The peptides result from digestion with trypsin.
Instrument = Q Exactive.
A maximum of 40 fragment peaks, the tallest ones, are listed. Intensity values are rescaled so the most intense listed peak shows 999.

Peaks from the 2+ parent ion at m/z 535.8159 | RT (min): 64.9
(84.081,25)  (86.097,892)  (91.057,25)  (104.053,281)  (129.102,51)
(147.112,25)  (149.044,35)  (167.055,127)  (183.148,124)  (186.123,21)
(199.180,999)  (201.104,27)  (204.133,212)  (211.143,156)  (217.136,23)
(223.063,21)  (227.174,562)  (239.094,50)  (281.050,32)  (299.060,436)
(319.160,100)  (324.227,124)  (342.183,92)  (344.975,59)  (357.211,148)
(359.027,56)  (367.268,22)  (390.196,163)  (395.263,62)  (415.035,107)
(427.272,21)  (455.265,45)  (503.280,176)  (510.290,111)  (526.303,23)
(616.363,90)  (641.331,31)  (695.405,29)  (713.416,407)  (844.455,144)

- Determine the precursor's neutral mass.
  Take the m/z, subtract 1.00728, multiply what remains by 2, and you get 1069.617 Da.

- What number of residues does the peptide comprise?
  Its length is 10 residues.

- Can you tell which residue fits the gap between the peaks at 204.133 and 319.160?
  It works out to 115.027, which fits aspartate (D) (residue mass 115.027).

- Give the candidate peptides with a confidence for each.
    LIMPLLADGK [high, 99%]

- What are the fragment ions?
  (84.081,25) [Imm-K-NH3]  (86.097,892) [Imm-L/I]  (91.057,25) [unknown]  (104.053,281) [Imm-M]  (129.102,51) [y1-H2O+]
(147.112,25) [y1+]  (149.044,35) [unknown]  (167.055,127) [unknown]  (183.148,124) [internal PL-CO]  (186.123,21) [y2-H2O+]
(199.180,999) [a2+]  (201.104,27) [unknown]  (204.133,212) [y2+]  (211.143,156) [internal PL]  (217.136,23) [unknown]
(223.063,21) [unknown]  (227.174,562) [b2+]  (239.094,50) [unknown]  (281.050,32) [unknown]  (299.060,436) [unknown]
(319.160,100) [y3+]  (324.227,124) [internal PLL]  (342.183,92) [internal IMP]  (344.975,59) [unknown]  (357.211,148) [y7++]
(359.027,56) [unknown]  (367.268,22) [unknown]  (390.196,163) [y4+]  (395.263,62) [internal PLLA]  (415.035,107) [unknown]
(427.272,21) [a4+]  (455.265,45) [b4+]  (503.280,176) [y5+]  (510.290,111) [internal PLLAD]  (526.303,23) [unknown]
(616.363,90) [y6+]  (641.331,31) [unknown]  (695.405,29) [y7-H2O+]  (713.416,407) [y7+]  (844.455,144) [y8+]

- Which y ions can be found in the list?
  y1, y2, y3, y4, y5, y6, y7 and y8.